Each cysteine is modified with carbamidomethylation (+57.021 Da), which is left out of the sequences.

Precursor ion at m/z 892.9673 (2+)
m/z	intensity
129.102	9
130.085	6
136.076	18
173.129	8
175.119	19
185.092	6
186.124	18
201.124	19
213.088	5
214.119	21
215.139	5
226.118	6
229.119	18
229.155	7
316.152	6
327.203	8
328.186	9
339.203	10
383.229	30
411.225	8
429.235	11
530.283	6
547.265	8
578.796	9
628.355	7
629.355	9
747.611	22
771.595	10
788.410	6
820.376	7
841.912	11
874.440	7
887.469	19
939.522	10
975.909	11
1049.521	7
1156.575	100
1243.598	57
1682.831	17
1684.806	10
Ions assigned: 175.119 (y1 +R), 547.265 (y4 +GWE), 788.410 (y7 +AGI), 887.469 (y8 +V), 1156.575 (y11 +PGD), 578.796 (y11^2), 1243.598 (y12 +S), 229.119 (b2 +LD), 328.186 (b3 +V), 429.235 (b4 +T), 629.355 (b6 +LS), 411.225 (b4-H2O), 201.124 (a2), 185.092 (int SP), 215.139 (int TL), 316.152 (int DVT)
Call: LDVTLSPGDVAGIGWER (99%)
PTMs: none; Chemical formula: C79H125N21O26; Calculated monoisotopic mass: 1783.9105 Da; Precursor error: +5.4 ppm; Matched intensity: 54%; Bonds covered: 9 of 16; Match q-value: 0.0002

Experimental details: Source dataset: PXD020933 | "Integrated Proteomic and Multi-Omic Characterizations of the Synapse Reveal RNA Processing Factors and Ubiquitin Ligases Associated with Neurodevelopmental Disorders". Organisms in this study: Homo sapiens and Mus musculus. Recorded for this sample: strain: hiPSC-derived induced neurons; material: induced neurons; time: 3 weeks; extract: postsynaptic density fraction. Digest: trypsin. The instrument was Q Exactive, and the fragmentation method was HCD.